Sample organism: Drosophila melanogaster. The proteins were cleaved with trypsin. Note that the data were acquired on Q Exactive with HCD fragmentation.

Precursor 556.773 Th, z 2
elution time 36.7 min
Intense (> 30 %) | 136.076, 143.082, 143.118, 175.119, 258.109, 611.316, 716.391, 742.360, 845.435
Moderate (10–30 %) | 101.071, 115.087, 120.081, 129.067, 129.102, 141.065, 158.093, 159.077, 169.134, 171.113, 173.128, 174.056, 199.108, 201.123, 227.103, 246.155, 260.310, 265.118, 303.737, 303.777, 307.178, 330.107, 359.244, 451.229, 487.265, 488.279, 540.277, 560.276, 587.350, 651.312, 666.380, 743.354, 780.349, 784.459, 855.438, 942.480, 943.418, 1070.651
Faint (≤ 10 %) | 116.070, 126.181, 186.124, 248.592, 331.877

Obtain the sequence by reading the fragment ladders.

A precursor at m/z 556.773 with charge 2+ means a neutral mass of 1111.531 Da.

y ladder, read from the C-terminal end, beginning with water plus a proton (19.018):
y1 175.119: +156.101 = R
y 540.277: +365.158 = a stretch of undetermined residues
y 611.316: +71.039 = A
y 742.360: +131.044 = M
y 855.438: +113.078 = L/I
Step from the final y ion to the whole peptide (MH+): 257.10 = a gap that fits A + W, or C(+57.02) + P, or E + Q (order open)

b series, N-terminal residue first, counted from a proton (1.007):
b2 143.082: +142.075 = perhaps A + A
b3 258.109: +115.027 = D

So far the sequence reads [142.075 Da]DLMA[365.158 Da]R, with masses in place of the unread parts. Mass does not tell L from I, so L stands for either.

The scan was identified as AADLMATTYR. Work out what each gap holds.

AA weighs 142.074, for the gap of 142.075.
TTY weighs 365.159, for the gap of 365.158.
Whole peptide: calculated 1111.533 Da, measured 1111.531.

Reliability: 0.99
Fragment assignments: {"a2": 115.087, "immonium Y": 136.076, "b2": 143.082, "y1-17": 158.093, "y1": 175.119, "b3": 258.109, "y4": 540.277, "y5": 611.316, "y6": 742.360, "y7": 855.438}